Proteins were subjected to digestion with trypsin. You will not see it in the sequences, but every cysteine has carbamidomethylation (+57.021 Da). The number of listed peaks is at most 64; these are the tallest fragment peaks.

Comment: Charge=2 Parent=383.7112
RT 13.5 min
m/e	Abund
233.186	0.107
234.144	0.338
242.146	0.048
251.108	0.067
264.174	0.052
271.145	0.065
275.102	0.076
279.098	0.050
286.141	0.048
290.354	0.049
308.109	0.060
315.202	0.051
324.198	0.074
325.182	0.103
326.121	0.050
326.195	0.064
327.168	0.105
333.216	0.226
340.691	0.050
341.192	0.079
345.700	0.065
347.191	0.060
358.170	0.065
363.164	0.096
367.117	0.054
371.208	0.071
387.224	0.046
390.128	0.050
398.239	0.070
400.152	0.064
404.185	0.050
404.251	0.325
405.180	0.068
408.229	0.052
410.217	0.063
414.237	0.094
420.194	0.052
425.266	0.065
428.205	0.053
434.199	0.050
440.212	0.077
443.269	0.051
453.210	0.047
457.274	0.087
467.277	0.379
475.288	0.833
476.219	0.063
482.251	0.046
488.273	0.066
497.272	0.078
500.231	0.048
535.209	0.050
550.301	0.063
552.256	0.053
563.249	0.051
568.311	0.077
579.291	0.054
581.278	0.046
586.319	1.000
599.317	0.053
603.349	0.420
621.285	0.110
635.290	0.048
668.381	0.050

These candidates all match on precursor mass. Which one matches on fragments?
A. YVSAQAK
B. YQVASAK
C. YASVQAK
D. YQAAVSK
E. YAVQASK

(D)
Ion matches (b and y): 1 for A, 2 for B, 1 for C, 7 for D and 2 for E.

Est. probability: 99%
Identified fragments:
ion	m/z
y2	234.14
y3	333.22
y4	404.25
y5	475.29
y6	603.35
b3	363.16
b4	434.20
y3-H2O	315.20
y4-NH3	387.22
y5-H2O	457.27
y6-NH3	586.32
b2-NH3	275.10